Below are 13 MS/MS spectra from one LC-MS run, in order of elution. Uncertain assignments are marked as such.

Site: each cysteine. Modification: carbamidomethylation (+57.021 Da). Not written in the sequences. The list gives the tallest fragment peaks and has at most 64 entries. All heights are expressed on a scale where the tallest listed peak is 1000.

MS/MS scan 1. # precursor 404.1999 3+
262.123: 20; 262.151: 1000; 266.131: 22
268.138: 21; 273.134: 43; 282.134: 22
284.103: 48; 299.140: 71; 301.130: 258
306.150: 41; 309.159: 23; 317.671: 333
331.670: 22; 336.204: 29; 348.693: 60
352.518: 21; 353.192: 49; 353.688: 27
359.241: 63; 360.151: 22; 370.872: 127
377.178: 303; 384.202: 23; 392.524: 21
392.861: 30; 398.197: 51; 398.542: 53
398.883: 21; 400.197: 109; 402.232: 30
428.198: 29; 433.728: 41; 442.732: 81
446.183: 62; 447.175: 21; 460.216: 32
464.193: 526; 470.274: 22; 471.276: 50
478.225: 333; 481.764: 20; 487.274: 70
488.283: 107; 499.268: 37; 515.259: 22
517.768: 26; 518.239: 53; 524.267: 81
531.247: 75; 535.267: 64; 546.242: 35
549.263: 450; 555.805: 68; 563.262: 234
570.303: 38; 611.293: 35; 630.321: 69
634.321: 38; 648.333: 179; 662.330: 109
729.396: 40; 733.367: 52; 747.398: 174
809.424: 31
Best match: YYHVVATDSR [0.99]
Identified fragments: 262.15 -> y2 +SR; 377.18 -> y3 +D; 478.23 -> y4 +T; 549.26 -> y5 +A; 648.33 -> y6 +V; 747.40 -> y7 +V; 442.73 -> y8(2+) +H; 524.27 -> y9(2+) +Y; 464.19 -> b3 +YYH; 563.26 -> b4 +V; 282.13 -> b4(2+); 662.33 -> b5 +V; 331.67 -> b5(2+); 733.37 -> b6 +A; 360.15 -> y3-17; 460.22 -> y4-18; 531.25 -> y5-18; 266.13 -> y5-18(2+); 630.32 -> y6-18; 729.40 -> y7-18; 433.73 -> y8-18(2+); 515.26 -> y9-18(2+); 446.18 -> b3-18; 299.14 -> a2; 535.27 -> a4; 398.20 -> prec-18(3+); 273.13 -> YH-28 internal; 301.13 -> YH internal; 336.20 -> HVV internal; 400.20 -> YHV internal; 499.27 -> YHVV internal

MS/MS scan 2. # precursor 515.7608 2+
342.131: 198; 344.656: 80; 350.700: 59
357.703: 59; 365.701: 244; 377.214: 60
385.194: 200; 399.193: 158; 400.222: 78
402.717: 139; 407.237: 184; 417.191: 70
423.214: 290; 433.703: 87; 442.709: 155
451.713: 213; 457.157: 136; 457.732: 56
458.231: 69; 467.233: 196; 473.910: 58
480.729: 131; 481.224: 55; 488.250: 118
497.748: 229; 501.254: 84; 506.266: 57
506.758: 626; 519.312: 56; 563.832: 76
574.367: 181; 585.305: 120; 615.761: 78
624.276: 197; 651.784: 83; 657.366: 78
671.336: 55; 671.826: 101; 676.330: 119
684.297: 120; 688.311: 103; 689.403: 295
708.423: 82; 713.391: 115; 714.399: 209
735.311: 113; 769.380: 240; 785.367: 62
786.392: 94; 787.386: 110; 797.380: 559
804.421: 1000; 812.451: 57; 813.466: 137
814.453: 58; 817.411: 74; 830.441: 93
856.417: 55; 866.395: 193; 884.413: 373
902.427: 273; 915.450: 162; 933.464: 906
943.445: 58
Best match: PEDDRALSK [0.99]
Identified fragments: 574.37 -> y5; 689.40 -> y6 +D; 804.42 -> y7 +D; 402.72 -> y7(2+); 933.46 -> y8 +E; 467.23 -> y8(2+); 342.13 -> b3 +PED; 457.16 -> b4 +D; 684.30 -> b6 +RA; 797.38 -> b7 +L; 399.19 -> b7(2+); 884.41 -> b8 +S; 442.71 -> b8(2+); 915.45 -> y8-18; 458.23 -> y8-18(2+); 866.40 -> b8-18; 433.70 -> b8-18(2+); 769.38 -> a7; 856.42 -> a8; 506.76 -> prec-18(2+)

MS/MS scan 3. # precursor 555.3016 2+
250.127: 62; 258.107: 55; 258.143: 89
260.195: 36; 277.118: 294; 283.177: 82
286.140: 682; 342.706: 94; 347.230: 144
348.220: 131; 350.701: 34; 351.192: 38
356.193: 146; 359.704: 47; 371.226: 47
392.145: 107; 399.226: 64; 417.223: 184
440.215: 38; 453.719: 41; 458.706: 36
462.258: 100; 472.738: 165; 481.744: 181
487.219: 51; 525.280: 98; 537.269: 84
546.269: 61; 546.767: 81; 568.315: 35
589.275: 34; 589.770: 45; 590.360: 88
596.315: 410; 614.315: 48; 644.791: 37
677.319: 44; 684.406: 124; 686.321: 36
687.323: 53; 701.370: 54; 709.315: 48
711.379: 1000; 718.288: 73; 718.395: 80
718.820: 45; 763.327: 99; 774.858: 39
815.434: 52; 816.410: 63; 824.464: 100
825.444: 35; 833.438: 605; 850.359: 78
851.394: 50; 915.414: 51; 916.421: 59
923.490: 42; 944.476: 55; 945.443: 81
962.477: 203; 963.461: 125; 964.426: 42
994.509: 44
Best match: GEVLPGKGGQAP [0.45]; alternatively something unlisted [0.55]
Identified fragments: 614.32 -> y7; 711.38 -> y8 +P; 356.19 -> y8(2+); 824.46 -> y9 +L; 286.14 -> b3 +GEV; 399.23 -> b4 +L; 923.49 -> b10; 462.26 -> b10(2+); 258.14 -> a3; 283.18 -> PGK internal; 525.28 -> PGKGGQ internal

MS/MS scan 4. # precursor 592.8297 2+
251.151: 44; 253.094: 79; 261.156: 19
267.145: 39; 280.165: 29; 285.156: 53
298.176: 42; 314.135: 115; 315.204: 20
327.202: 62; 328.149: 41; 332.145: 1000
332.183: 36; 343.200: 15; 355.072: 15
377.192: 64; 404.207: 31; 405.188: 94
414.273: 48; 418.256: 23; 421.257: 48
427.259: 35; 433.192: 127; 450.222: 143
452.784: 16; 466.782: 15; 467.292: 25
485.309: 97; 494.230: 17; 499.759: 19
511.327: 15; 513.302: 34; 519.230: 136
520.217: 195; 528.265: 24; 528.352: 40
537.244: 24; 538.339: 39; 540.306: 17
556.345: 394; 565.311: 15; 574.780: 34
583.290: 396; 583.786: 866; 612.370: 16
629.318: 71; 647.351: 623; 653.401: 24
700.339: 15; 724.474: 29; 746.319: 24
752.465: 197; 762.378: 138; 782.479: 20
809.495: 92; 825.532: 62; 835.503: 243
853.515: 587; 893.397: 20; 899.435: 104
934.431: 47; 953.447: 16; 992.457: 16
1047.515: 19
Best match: AK[+14.0157]TVAAPVTPES [0.85]; alternatively something unlisted [0.15]
Identified fragments: 332.15 -> y3 +PES; 433.19 -> y4 +T; 629.32 -> y6 +PV; 700.34 -> y7 +A; 315.20 -> b3 +AK[+14.0157]T; 414.27 -> b4 +V; 485.31 -> b5 +A; 556.35 -> b6 +A; 653.40 -> b7 +P; 327.20 -> b7(2+); 752.47 -> b8 +V; 853.52 -> b9 +T; 427.26 -> b9(2+); 540.31 -> b11(2+) +PE; 314.14 -> y3-18; 298.18 -> b3-17; 467.29 -> b5-18; 538.34 -> b6-18; 835.50 -> b9-18; 418.26 -> b9-18(2+); 466.78 -> b10-18(2+); 528.35 -> a6; 724.47 -> a8; 328.15 -> TPE internal; 343.20 -> TVAA internal

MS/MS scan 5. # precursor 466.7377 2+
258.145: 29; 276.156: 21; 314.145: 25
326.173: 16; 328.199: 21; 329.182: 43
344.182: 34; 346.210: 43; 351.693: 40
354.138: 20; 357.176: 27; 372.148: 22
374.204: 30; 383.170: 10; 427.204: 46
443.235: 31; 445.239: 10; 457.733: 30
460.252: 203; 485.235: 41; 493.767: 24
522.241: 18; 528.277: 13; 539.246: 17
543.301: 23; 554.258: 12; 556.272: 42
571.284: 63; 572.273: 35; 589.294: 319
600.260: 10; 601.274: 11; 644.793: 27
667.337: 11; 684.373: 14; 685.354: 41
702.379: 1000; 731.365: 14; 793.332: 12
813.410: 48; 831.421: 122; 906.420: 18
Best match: TELENQAK [0.99]
Identified fragments: 346.21 -> y3 +QAK; 460.25 -> y4 +N; 589.29 -> y5 +E; 702.38 -> y6 +L; 351.69 -> y6(2+); 831.42 -> y7 +E; 344.18 -> b3 +TEL; 328.20 -> y3-18; 329.18 -> y3-17; 571.28 -> y5-18; 572.27 -> y5-17; 684.37 -> y6-18; 685.35 -> y6-17; 813.41 -> y7-18; 326.17 -> b3-18; 457.73 -> prec-18(2+); 314.15 -> NQA internal; 357.18 -> LEN internal; 485.24 -> LENQ internal

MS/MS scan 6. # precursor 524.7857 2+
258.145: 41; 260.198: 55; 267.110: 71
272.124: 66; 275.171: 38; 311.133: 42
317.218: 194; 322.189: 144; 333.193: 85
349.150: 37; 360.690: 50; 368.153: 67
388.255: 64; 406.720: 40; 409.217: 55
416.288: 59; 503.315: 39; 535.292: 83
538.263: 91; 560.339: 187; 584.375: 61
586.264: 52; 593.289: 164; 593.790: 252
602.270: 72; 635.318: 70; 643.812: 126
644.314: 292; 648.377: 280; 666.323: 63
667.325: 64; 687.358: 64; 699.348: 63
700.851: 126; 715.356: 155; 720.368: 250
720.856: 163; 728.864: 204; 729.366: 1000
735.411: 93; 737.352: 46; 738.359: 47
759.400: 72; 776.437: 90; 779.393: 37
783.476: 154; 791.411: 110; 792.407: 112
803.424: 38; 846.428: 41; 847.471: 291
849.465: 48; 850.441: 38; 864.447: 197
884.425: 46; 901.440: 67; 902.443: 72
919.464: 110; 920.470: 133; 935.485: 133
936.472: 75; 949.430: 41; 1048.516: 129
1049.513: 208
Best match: LAESPQLYK [0.85]; alternatively something unlisted [0.15]
Identified fragments: 648.38 -> y5; 735.41 -> y6 +S; 864.45 -> y7 +E; 935.49 -> y8 +A; 846.43 -> y7-18

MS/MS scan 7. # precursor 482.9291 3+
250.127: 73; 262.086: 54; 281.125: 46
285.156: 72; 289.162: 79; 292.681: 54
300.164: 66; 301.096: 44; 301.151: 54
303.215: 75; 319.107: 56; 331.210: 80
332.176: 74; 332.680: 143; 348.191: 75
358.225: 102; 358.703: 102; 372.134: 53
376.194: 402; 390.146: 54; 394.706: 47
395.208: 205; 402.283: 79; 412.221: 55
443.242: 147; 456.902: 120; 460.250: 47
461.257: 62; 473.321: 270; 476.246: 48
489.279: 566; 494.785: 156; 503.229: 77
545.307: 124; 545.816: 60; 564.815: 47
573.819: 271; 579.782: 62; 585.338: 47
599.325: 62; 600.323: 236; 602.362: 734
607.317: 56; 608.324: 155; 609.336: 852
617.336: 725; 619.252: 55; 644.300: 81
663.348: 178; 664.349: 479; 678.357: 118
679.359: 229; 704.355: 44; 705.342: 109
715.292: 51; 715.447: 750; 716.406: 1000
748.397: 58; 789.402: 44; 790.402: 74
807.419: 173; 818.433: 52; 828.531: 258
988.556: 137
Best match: TQAGTCIIEAVKR [0.99]
Identified fragments: 303.22 -> y2 +KR; 402.28 -> y3 +V; 473.32 -> y4 +A; 602.36 -> y5 +E; 715.45 -> y6 +I; 358.23 -> y6(2+); 828.53 -> y7 +I; 988.56 -> y8 +C; 494.79 -> y8(2+); 545.31 -> y9(2+) +T; 573.82 -> y10(2+) +G; 609.34 -> y11(2+) +A; 301.15 -> b3 +TQA; 619.25 -> b6 +GTC; 585.34 -> y5-17; 292.68 -> y5-18(2+); 564.82 -> y10-18(2+); 262.09 -> TC internal; 301.10 -> GTC-18 internal; 319.11 -> GTC internal; 390.15 -> AGTC internal

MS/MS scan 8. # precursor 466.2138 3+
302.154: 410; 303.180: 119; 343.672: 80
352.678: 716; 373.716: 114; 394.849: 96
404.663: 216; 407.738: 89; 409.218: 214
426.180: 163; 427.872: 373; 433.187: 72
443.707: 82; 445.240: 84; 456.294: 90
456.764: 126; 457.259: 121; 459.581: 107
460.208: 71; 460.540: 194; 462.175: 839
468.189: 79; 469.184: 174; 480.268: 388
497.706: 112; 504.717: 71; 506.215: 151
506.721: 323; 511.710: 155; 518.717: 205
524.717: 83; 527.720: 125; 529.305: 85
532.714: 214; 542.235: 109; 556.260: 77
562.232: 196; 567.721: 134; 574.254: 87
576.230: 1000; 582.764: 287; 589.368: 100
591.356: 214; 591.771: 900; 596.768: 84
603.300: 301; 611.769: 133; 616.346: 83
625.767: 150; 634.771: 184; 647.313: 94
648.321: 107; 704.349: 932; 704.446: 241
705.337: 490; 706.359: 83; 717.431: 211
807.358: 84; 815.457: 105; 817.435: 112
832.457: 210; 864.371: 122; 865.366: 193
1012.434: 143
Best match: DVVQEAQDVEVK + a calcium ion in place of two protons (+37.947 Da) (site open) [0.30]; alternatively something unlisted [0.70]
Identified fragments: 542.24 -> y9(2+); 591.77 -> y10(2+) +V; 394.85 -> y10(3+); 427.87 -> y11(3+) +V; 457.26 -> y4-17; 582.76 -> y10-18(2+); 460.21 -> prec-18(3+); 460.54 -> prec-17(3+)

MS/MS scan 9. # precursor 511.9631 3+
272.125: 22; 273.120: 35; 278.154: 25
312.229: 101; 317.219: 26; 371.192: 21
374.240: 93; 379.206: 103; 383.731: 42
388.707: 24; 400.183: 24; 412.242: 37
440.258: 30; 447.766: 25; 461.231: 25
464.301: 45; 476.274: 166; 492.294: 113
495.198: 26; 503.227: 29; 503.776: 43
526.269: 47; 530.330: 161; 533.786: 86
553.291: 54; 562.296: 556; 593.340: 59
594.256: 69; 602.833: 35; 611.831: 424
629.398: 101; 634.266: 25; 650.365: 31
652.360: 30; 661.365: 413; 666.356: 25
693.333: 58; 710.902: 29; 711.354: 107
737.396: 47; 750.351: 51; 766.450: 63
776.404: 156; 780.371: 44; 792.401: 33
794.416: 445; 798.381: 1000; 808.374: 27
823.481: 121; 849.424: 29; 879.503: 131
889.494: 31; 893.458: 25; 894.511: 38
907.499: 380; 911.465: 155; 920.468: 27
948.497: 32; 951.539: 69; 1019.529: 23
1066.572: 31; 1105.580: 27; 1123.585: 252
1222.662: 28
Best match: LVVVGDGAGHVGVGLGK [0.99]
Identified fragments: 317.22 -> y3 +LGK; 374.24 -> y4 +G; 530.33 -> y6 +GV; 629.40 -> y7 +V; 766.45 -> y8 +H; 383.73 -> y8(2+); 823.48 -> y9 +G; 412.24 -> y9(2+); 894.51 -> y10 +A; 447.77 -> y10(2+); 951.54 -> y11 +G; 476.27 -> y11(2+); 1066.57 -> y12 +D; 533.79 -> y12(2+); 1123.59 -> y13 +G; 562.30 -> y13(2+); 1222.66 -> y14 +V; 611.83 -> y14(2+); 661.37 -> y15(2+) +V; 710.90 -> y16(2+) +V; 312.23 -> b3 +LVV; 1105.58 -> y13-18; 553.29 -> y13-18(2+); 602.83 -> y14-18(2+); 652.36 -> y15-18(2+); 272.13 -> VGD internal; 371.19 -> VVGD internal

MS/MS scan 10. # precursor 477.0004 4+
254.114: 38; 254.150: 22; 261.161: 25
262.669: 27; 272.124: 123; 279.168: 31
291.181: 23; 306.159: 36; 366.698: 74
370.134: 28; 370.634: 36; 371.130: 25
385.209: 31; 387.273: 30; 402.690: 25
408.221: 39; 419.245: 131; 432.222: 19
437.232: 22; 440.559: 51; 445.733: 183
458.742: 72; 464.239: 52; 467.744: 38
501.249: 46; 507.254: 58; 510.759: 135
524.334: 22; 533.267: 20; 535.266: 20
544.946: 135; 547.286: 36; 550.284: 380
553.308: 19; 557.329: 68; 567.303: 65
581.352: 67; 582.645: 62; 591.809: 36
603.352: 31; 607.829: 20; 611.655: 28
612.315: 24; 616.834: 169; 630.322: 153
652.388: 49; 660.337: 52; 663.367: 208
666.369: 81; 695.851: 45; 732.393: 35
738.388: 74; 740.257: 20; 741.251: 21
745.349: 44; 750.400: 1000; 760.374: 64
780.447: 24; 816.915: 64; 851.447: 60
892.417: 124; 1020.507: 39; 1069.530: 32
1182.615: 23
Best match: ASLLEAHLCEQAGHVLR picked at isotope +1 [0.99]
Identified fragments: 387.27 -> y3 +VLR; 524.33 -> y4 +H; 262.67 -> y4(2+); 581.35 -> y5 +G; 291.18 -> y5(2+); 652.39 -> y6 +A; 780.45 -> y7 +Q; 1069.53 -> y9 +CE; 535.27 -> y9(2+); 1182.62 -> y10 +L; 591.81 -> y10(2+); 660.34 -> y11(2+) +H; 440.56 -> y11(3+); 695.85 -> y12(2+) +A; 464.24 -> y12(3+); 760.37 -> y13(2+) +E; 507.25 -> y13(3+); 816.92 -> y14(2+) +L; 544.95 -> y14(3+); 582.65 -> y15(3+) +L; 437.23 -> y15(4+); 611.66 -> y16(3+) +S; 254.15 -> b3-18

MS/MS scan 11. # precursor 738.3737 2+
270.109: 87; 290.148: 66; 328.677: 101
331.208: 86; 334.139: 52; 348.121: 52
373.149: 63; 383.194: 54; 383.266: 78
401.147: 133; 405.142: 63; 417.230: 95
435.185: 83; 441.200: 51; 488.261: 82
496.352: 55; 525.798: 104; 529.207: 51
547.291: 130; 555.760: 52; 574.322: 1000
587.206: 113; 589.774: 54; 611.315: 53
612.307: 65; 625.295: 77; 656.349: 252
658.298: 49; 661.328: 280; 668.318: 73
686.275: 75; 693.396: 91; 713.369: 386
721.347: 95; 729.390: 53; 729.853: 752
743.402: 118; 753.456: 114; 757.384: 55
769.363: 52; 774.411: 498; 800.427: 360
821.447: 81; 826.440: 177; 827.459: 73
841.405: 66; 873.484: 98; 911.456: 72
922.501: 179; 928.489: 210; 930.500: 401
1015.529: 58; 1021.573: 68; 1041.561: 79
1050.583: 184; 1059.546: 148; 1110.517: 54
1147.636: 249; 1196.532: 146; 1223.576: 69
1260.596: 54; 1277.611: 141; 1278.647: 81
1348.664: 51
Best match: AFDTLQGPTVN[+0.9840]GVR [0.70]; alternatively something unlisted [0.30]
Identified fragments: 331.21 -> y3 +GVR; 743.40 -> y7; 800.43 -> y8 +G; 928.49 -> y9 +Q; 1041.56 -> y10 +L; 334.14 -> b3 +AFD; 435.19 -> b4 +T; 911.46 -> y9-17; 729.85 -> prec-17(2+)

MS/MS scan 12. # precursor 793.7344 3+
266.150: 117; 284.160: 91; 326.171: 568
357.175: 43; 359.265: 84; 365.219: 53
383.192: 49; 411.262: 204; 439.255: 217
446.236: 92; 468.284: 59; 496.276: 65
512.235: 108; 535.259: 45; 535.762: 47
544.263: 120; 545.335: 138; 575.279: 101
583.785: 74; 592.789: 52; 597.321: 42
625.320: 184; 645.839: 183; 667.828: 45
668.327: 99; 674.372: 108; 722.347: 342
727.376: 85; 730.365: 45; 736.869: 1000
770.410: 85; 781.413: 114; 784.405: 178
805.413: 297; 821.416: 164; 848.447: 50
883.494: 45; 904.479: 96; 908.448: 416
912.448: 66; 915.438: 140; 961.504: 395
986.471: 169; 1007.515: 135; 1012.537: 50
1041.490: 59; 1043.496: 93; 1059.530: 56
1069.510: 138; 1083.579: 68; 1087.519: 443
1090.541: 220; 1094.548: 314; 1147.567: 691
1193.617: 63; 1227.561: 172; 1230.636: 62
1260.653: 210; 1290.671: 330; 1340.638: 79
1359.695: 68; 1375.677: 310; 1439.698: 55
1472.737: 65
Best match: GGVRLEDGMATPVSVSVFEAAER picked at isotope +2 [0.99]
Identified fragments: 446.24 -> y4; 575.28 -> y5 +E; 722.35 -> y6 +F; 821.42 -> y7 +V; 908.45 -> y8 +S; 1007.52 -> y9 +V; 1094.55 -> y10 +S; 1193.62 -> y11 +V; 1290.67 -> y12 +P; 645.84 -> y12(2+); 727.38 -> b7; 915.44 -> b9 +GM; 986.47 -> b10 +A; 1087.52 -> b11 +T; 544.26 -> b11(2+); 592.79 -> b12(2+) +P; 1069.51 -> b11-18; 535.26 -> b11-18(2+); 583.79 -> b12-18(2+); 1059.53 -> a11; 266.15 -> PVS-18 internal; 284.16 -> PVS internal; 535.76 -> b11-18(2+) isotope

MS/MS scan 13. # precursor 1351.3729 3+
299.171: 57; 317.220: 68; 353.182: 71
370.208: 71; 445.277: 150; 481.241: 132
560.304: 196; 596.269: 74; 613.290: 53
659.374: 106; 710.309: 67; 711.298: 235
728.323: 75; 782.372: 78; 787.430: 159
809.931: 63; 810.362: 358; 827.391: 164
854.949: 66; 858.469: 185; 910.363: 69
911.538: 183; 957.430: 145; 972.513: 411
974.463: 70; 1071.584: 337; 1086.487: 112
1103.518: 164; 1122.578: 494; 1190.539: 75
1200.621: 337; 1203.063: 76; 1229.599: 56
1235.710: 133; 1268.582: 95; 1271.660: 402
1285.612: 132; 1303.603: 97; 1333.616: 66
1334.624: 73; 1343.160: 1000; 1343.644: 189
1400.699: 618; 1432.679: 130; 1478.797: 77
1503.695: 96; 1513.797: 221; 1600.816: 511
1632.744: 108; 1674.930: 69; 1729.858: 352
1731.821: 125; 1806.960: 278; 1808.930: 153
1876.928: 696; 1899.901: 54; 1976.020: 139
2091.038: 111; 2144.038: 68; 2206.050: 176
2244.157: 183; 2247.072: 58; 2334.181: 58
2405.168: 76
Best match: IHPALLDACFQLVSAAVPPEDMPQDVGPAVPVALENLR picked at isotope +2 [0.30]; alternatively something unlisted [0.70]
Identified fragments: 911.54 -> y8; 1235.71 -> y12; 1674.93 -> y16; 2244.16 -> y21; 1122.58 -> y21(2+); 1478.80 -> b13; 1806.96 -> b17; 659.37 -> y13-17(2+); 809.93 -> b15-18(2+)

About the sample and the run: Organism(s): Myxococcus xanthus DK 1622. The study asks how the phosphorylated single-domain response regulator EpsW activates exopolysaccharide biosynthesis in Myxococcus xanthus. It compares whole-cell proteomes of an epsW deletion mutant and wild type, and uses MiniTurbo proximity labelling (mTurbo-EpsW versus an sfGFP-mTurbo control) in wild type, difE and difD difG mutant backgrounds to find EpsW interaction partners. Experimental condition: strain: DK1622 background; material: cells. Digest: trypsin. These are HCD spectra acquired on Orbitrap Exploris 480.